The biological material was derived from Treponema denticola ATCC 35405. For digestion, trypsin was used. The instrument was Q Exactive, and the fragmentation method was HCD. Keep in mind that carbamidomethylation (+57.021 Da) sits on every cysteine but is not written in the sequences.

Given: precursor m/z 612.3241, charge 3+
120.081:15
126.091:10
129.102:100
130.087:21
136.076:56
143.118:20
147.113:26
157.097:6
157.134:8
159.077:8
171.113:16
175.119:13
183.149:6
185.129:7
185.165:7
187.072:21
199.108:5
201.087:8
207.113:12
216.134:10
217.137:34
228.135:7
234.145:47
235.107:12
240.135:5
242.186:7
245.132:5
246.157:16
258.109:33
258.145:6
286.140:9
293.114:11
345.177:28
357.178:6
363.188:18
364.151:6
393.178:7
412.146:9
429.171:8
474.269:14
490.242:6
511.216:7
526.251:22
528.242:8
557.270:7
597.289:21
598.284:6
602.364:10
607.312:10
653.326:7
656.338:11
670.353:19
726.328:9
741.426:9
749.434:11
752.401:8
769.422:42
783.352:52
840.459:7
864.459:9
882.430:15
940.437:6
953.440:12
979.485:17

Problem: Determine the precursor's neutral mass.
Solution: It is 1833.950 Da, since (m/z − 1.00728) × 3 gives that value.

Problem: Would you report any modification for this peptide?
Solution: Modifications to report: none.

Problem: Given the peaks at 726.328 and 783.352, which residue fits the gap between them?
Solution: The residue matching the gap of 57.024 is glycine (G), residue mass 57.021.

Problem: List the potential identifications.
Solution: LKAGNGEVIAVGEAYESK
Conf.: 99%

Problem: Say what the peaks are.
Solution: y1 = 147.113, y2 = 234.145, y3 = 363.188, y4 = 526.251, y5 = 597.289, y6 = 726.328, y7 = 783.352, b2 = 242.186, b7 = 670.353, b8 = 769.422, y1-H2O = 129.102, y1-NH3 = 130.087, y2-H2O = 216.134, y3-H2O = 345.177, b7-NH3 = 653.326, b8-NH3 = 752.401, a8 = 741.426, int. AV-CO = 143.118, int. VG = 157.097, int. IA-CO = 157.134, int. GE-CO = 159.077, int. AV = 171.113, int. IA = 185.129, int. GE = 187.072, int. EA = 201.087, int. AY-CO = 207.113, int. AVG = 228.135, int. AY = 235.107, int. GEA = 258.109, int. GEV = 286.140, int. YE = 293.114, int. AVGE = 357.178, int. EAY = 364.151, immonium Y = 136.076